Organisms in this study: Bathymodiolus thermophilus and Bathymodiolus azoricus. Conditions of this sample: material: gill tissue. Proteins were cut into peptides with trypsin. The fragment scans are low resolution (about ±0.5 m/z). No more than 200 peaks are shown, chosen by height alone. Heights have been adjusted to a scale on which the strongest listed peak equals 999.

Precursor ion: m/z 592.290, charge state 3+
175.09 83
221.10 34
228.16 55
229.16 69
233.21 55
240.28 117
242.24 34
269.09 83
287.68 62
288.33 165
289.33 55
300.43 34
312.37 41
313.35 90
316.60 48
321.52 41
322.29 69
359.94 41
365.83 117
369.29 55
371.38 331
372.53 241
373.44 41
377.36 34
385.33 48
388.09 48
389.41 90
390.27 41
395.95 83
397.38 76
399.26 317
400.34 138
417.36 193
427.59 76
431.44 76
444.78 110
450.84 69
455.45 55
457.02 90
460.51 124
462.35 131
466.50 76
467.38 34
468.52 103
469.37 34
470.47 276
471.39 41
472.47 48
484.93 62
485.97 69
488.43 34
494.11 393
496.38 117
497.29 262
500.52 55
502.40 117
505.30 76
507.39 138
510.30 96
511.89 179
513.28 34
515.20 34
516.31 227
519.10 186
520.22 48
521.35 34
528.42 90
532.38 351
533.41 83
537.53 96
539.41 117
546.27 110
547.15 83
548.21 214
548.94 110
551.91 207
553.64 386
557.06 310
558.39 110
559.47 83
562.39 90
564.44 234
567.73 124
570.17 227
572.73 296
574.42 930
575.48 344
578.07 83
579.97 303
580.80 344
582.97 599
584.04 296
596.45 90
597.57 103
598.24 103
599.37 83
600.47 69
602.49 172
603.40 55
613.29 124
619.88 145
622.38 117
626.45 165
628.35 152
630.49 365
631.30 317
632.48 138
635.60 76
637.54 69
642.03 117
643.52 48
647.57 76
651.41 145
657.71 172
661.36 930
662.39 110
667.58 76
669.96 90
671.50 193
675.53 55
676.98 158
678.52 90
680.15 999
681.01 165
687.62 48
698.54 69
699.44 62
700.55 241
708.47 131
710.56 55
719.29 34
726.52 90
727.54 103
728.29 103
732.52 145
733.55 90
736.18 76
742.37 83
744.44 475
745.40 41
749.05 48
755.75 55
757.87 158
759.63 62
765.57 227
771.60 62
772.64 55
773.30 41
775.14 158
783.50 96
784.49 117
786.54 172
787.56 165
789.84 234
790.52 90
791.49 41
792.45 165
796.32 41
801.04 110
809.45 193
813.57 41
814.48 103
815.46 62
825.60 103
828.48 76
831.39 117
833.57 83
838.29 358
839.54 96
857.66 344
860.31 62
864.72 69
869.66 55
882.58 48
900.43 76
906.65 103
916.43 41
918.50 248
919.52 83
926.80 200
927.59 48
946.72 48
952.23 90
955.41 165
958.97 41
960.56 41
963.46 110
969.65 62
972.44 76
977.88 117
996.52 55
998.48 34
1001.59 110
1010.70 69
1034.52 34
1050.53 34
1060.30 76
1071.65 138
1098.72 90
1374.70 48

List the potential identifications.
EMGVVDLLEQEDEIR
Match probability: 0.99
Next best: none in contention

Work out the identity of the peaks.
233.21 = a2; 288.33 = y2; 399.26 = b4-H2O or y3-H2O; 417.36 = y3; 494.11 = b9 2+; 516.31 = b5 or y8 2+; 532.38 = y4; 533.41 = y4 M+1; 622.38 = b11 2+; 630.49 = y10 2+; 661.36 = y5; 662.39 = y5 M+1; 680.15 = y11 2+ or b12 2+; 744.44 = b7 or b13 2+; 757.87 = y13 2+; 801.04 = b14 2+; 839.54 = b8-H2O; 918.50 = y7; 919.52 = y7 M+1

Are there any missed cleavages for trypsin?
No missed sites.